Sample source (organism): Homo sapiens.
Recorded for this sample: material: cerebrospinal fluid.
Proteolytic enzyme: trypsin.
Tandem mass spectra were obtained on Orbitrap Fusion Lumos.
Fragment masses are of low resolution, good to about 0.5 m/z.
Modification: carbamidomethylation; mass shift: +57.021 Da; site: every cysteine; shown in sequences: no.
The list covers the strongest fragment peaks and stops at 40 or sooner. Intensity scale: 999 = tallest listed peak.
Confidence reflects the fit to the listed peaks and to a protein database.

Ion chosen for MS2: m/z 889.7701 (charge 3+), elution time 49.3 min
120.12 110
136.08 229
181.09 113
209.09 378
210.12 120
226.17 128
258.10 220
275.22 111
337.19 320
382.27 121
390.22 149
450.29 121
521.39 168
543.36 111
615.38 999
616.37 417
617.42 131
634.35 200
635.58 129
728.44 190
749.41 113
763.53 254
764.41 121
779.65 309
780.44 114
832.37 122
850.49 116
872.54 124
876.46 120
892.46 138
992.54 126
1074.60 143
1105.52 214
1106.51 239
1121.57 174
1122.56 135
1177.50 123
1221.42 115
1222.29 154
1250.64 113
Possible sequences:
1. AHQLAIDTYQEFEETYIPKDQK | 99%
Modifications: none
Molecular formula: C120H179N29O40
Monoisotopic mass: 2666.2864 Da
Mass error: +0.8 ppm
Backbone bonds with an ion: 14 of 21
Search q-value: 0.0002
Precursor neutral mass: 2666.288 Da
Order not shown by the fragments: A1-H2, Y9-F12, T15-Y16, P18-K19, Q21-K22
Fragment assignments:
120.12 110 immonium F
136.08 229 immonium Y
181.09 113 a(2)
209.09 378 b(2)
210.12 120 ?
226.17 128 ?
258.10 220 y(2)-NH3
275.22 111 y(2)
337.19 320 b(3)
382.27 121 ?
390.22 149 y(3)
450.29 121 b(4)
521.39 168 b(5)
543.36 111 ?
615.38 999 y(5)
616.37 417 y(5) isotope
617.42 131 ?
634.35 200 b(6)
635.58 129 ?
728.44 190 y(6)
749.41 113 b(7)
763.53 254 ?
764.41 121 ?
779.65 309 ?
780.44 114 ?
832.37 122 b(8)-H2O
850.49 116 b(8)
872.54 124 ?
876.46 120 ?
892.46 138 ?
992.54 126 y(8)
1074.60 143 ?
1105.52 214 ?
1106.51 239 ?
1121.57 174 y(9)
1122.56 135 y(9) isotope
1177.50 123 ?
1221.42 115 ?
1222.29 154 ?
1250.64 113 y(10)